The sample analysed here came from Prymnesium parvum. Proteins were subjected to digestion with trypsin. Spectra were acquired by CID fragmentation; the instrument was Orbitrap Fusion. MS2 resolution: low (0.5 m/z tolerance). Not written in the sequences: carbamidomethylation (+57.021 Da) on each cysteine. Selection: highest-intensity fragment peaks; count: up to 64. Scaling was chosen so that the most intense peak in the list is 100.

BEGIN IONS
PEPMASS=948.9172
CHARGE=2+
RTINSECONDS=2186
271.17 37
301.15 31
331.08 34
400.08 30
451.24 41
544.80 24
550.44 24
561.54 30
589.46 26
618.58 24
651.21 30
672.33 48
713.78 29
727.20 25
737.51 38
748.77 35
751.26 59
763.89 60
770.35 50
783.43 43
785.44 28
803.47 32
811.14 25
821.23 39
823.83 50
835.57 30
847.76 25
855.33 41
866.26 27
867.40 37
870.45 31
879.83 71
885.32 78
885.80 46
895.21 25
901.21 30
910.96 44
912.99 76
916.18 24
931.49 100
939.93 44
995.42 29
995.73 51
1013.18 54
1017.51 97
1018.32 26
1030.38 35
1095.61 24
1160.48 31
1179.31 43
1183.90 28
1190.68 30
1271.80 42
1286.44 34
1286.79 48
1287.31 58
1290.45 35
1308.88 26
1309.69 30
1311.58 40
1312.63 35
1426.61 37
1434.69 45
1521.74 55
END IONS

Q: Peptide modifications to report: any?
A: No reportable modification.

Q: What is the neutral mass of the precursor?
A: A neutral mass of 1895.820 Da follows from (m/z − 1.00728) × 2.

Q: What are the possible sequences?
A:
#1 AASAAVDQSTGAGMESSGSGR 0.99

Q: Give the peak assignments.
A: 301.15 is b4, 550.44 is y6, 713.78 is y15++, 783.43 is b9-H2O, 867.40 is y9, 939.93 is precursor-H2O++, 995.73 is y11, 1030.38 is b12, 1190.68 is a14, 1311.58 is y14, 1312.63 is y14 M+1, 1426.61 is y15, 1434.69 is b16, 1521.74 is b17

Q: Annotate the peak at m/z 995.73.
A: m/z 995.73, ion y11, the last 11 residues (GAGMESSGSGR), charge 1+.